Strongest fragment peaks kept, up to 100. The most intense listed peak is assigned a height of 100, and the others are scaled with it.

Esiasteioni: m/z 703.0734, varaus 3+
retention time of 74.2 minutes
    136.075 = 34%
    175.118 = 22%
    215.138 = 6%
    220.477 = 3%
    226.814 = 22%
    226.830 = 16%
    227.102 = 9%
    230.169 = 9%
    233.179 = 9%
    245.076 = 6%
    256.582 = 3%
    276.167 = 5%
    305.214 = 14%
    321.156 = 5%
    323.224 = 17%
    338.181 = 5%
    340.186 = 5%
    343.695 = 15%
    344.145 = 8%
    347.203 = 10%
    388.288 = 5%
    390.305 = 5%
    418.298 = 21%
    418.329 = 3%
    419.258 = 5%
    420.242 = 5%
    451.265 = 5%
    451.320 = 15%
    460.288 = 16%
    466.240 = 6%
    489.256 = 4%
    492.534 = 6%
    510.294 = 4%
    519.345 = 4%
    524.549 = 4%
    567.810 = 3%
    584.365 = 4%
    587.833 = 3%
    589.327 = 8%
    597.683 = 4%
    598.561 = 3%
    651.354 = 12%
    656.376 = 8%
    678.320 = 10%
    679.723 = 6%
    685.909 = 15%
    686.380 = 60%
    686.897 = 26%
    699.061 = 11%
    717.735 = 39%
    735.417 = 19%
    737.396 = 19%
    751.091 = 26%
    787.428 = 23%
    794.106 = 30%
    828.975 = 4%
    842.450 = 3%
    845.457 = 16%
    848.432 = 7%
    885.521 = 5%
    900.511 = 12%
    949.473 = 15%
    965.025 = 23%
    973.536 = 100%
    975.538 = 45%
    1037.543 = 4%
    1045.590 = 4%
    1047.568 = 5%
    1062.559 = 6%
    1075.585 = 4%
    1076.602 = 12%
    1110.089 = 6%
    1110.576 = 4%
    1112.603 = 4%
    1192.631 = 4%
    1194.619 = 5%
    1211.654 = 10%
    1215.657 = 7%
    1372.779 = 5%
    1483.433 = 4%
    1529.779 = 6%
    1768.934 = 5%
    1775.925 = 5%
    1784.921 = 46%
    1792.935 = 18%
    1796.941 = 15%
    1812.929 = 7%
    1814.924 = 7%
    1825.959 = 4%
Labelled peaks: 175.118: y1, 338.181: y2, 451.265: y3, 1372.779: y8, 686.897: y8++, 845.457: y11++, 418.298: b1, 519.345: b2, 735.417: b4, 584.365: b5++, 828.975: b9++, 885.521: b10++, 321.156: y2-NH3, 737.396: y5-NH3, 390.305: a1, 136.075: Imm-Y, 305.214: cleaved tag
Candidate peptides:
- [+304.2071]-LTTDK[+304.2071]GEW[+3.9949]LLYR - 85%
- anything else - 15%
Formula: C84[13C]14H157N19[15N]4O27
Calculated monoisotopic mass: 2106.1970 Da
Mass error: +0.6 ppm
Share of listed intensity explained: 20%
Bonds covered: 7 of 11
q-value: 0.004
Observed mass: 2106.198 Da
Residues the ladder does not order: T3-D4, G6-L9

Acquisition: Digestion was done with trypsin. Data were collected on Orbitrap Fusion Lumos.